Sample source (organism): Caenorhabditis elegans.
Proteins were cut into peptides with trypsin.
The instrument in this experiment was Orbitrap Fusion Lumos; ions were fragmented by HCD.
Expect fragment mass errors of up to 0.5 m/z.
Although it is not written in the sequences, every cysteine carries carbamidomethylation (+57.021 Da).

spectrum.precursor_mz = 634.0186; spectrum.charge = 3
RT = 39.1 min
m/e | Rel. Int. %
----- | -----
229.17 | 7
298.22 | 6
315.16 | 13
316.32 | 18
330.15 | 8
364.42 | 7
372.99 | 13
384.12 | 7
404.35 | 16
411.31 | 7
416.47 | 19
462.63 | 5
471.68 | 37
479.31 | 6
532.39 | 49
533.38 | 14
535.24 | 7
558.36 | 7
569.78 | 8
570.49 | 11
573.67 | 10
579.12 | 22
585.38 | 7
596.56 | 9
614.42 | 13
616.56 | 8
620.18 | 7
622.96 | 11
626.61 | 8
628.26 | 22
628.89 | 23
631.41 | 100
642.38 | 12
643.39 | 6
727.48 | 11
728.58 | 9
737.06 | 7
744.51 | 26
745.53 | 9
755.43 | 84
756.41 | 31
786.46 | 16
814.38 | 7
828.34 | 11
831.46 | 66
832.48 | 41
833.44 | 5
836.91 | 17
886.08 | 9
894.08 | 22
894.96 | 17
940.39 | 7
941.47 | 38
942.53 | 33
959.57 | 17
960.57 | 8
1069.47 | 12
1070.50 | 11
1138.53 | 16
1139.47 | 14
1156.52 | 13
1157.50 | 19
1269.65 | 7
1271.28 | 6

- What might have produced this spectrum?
  [Acetyl]-ADTVRGIWQSIVQTKR
P(correct): 99%

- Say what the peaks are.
  631.41,y5
755.43,b7
831.46,y7
532.39,y4
832.48,y7 iso1
941.47,b8
471.68,b8^2+
756.41,b7 iso1
744.51,y6
628.26,parent-H2O^3+
894.08,y15^2+
579.12,b10^2+
416.47,y7^2+
316.32,y5^2+
836.91,y14^2+
959.57,y8
786.46,y13^2+
404.35,y3
533.38,y4 iso1
372.99,y6^2+
614.42,y5-NH3
1156.52,b10
642.38,b6
1069.47,b9
573.67,y9^2+
596.56,y15^3+
745.53,y6 iso1
569.78,b10-H2O^2+
960.57,y8 iso1
330.15,b3
585.38,b5
411.31,b4-H2O
535.24,b9^2+
229.17,b2
1269.65,b11
643.39,b6 iso1